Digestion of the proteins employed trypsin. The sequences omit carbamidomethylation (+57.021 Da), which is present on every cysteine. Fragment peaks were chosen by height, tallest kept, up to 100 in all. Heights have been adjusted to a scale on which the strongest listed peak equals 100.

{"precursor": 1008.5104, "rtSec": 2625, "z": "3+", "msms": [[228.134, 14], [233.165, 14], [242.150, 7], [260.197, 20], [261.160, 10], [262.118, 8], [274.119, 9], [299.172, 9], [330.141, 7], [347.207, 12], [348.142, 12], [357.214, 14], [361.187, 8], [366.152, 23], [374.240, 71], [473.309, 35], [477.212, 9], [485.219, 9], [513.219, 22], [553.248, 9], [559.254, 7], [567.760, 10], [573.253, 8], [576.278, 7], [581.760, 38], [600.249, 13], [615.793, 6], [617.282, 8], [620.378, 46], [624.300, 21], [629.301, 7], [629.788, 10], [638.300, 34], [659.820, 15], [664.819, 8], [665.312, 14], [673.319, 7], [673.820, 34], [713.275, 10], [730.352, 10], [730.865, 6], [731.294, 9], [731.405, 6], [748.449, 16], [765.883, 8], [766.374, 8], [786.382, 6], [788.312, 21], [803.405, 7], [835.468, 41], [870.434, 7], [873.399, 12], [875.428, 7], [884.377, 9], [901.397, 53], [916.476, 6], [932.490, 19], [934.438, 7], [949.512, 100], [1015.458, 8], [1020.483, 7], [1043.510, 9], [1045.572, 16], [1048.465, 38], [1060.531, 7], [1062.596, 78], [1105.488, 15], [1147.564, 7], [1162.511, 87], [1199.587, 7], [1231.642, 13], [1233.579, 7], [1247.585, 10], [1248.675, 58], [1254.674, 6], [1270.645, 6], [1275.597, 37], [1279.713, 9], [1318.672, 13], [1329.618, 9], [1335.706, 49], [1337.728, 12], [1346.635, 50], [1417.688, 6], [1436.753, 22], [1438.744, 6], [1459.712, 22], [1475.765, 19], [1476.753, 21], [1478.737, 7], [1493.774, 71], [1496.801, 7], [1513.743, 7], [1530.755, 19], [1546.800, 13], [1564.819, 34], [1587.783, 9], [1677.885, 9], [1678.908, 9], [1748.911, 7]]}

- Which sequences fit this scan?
  NNHFSMGLFGGIALAGTSWLNSQFVNLK
Posterior probability: 99%

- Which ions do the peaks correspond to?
  260.197 y2, 374.240 y3, 473.309 y4, 620.378 y5, 835.468 y7, 949.512 y8, 1062.596 y9, 1248.675 y10, 1335.706 y11, 1436.753 y12, 1493.774 y13, 1564.819 y14, 1677.885 y15, 366.152 b3, 513.219 b4, 600.249 b5, 731.294 b6, 788.312 b7, 901.397 b8, 1048.465 b9, 1105.488 b10, 553.248 b10^2, 1162.511 b11, 581.760 b11^2, 1275.597 b12, 638.300 b12^2, 1346.635 b13, 673.820 b13^2, 1459.712 b14, 1530.755 b15, 765.883 b15^2, 1587.783 b16, 357.214 y3-17, 731.405 y6-17, 932.490 y8-17, 1045.572 y9-17, 1231.642 y10-17, 1318.672 y11-17, 1475.765 y13-18, 1476.753 y13-17, 1546.800 y14-18, 348.142 b3-18, 884.377 b8-17, 629.301 b12-18^2, 629.788 b12-17^2, 664.819 b13-18^2, 665.312 b13-17^2, 873.399 a8, 228.134 internal LN, 233.165 internal LF-28, 242.150 internal GIA, 261.160 internal LF, 262.118 internal FGG, 274.119 internal SW, 299.172 internal GGIA, 330.141 internal NSQ, 361.187 internal FVN, 477.212 internal NSQF